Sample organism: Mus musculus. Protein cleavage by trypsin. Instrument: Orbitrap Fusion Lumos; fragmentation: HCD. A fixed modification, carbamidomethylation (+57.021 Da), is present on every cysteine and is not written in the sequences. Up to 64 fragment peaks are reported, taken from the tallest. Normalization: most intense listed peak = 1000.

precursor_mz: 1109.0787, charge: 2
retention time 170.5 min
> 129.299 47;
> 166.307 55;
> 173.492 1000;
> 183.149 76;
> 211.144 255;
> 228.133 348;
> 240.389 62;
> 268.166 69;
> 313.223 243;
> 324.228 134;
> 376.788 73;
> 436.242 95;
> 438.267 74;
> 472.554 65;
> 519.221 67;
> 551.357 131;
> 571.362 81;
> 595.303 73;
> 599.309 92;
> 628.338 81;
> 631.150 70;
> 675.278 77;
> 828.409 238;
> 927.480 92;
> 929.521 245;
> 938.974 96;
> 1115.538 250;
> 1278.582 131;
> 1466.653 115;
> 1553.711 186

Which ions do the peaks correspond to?
436.24 [y4+], 599.31 [y5+], 828.41 [y8+], 927.48 [y9+], 1115.54 [y11+], 1278.58 [y12+], 1553.71 [y15+], 938.97 [y18++], 228.13 [b3+], 438.27 [b5+], 551.36 [b6+], 268.17 [int(GLP)], 324.23 [int(LPL)]

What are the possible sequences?
VAGLPLISSTYGMVSAAYTSTK (confidence 99%)

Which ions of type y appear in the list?
y4, y5, y8, y9, y11, y12, y15 and y18.

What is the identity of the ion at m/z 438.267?
The m/z 438.267 peak is b5+, meaning the first 5 residues (VAGLP), charge 1+.

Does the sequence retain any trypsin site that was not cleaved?
None were missed.

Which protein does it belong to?
Perilipin-3 (Plin3, Q9DBG5), residues 29 to 50.